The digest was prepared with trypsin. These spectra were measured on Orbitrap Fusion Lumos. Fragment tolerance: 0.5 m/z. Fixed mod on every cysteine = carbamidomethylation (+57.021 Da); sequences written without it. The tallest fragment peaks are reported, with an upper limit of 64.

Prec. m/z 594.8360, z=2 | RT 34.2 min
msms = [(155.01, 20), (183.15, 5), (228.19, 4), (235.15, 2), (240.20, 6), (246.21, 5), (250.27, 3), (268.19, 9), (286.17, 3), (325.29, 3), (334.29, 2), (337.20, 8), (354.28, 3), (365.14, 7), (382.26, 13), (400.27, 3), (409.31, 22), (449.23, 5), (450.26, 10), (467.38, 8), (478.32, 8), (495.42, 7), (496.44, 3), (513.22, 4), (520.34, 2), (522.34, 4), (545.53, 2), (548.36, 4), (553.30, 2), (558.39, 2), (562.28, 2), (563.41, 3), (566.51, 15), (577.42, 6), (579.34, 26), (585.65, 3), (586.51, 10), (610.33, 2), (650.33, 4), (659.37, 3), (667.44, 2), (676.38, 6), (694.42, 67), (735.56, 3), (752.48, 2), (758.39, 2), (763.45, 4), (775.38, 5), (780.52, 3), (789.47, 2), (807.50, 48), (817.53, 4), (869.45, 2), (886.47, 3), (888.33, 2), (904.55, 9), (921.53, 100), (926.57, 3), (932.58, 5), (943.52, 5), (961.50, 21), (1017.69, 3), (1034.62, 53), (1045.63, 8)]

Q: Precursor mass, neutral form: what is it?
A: It comes to 1187.657 Da, via (m/z − 1.00728) × 2.

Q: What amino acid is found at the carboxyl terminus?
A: The residue is lysine (K).

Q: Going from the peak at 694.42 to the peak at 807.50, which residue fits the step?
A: The spacing of 113.08 matches leucine or isoleucine (L/I), whose residue mass is 113.08.

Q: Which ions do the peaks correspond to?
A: y2 = 246.21, y3 = 409.31, y4 = 522.34, y5 = 579.34, y6 = 694.42, y7 = 807.50, y8 = 921.53, y9 = 1034.62, y10++ = 566.51, b2 = 155.01, b3 = 268.19, b4 = 382.26, b5 = 495.42, b6 = 610.33, b7 = 667.44, b8 = 780.52, b9 = 943.52, y2-H2O = 228.19, y6-H2O = 676.38, y7-H2O = 789.47, y8-NH3 = 904.55, y9-NH3 = 1017.69, b3-H2O = 250.27, b4-NH3 = 365.14, b5-NH3 = 478.32, b7-NH3 = 650.33, b8-NH3 = 763.45, b9-NH3 = 926.57, a3 = 240.20, a4 = 354.28, a8 = 752.48, b5 13C = 496.44

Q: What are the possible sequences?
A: GPLNIDGIYVK - 0.99

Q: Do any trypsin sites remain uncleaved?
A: No site was missed.

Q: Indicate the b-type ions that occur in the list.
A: b2, b3, b4, b5, b6, b7, b8 and b9.

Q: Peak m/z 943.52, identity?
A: The annotation at m/z 943.52 is b9, which stands for the first 9 residues (GPLNIDGIY), charge 1+.

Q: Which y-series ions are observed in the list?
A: y2, y3, y4, y5, y6, y7, y8, y9 and y10.